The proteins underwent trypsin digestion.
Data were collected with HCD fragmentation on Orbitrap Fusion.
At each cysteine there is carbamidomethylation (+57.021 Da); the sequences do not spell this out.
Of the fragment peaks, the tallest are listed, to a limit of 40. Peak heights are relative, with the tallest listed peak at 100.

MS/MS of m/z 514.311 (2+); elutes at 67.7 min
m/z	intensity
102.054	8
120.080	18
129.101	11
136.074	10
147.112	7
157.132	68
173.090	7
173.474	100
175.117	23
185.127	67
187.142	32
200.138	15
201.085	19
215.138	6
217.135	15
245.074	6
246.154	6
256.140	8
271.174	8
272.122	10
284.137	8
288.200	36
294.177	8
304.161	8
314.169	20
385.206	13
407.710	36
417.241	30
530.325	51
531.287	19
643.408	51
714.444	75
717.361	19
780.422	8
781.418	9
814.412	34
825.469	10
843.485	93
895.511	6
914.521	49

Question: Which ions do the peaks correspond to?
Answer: 175.117 y1 +R, 288.200 y2 +L, 417.241 y3 +E, 530.325 y4 +I, 643.408 y5 +L, 714.444 y6 +A, 843.485 y7 +E, 914.521 y8 +A, 185.127 b2 +LA, 314.169 b3 +E, 385.206 b4 +A, 271.174 y2-NH3, 825.469 y7-H2O, 157.132 a2, 173.090 internal AE-CO, 201.085 internal AE, 272.122 internal AEA, 102.054 Imm-E

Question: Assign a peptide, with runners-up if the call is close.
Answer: LAEALIELR
Confidence: near certain, 99%

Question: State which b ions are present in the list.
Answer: b2, b3 and b4.

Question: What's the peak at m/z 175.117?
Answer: The ion y1 gives the peak at m/z 175.117; it corresponds to the last residue (R), charge 1+.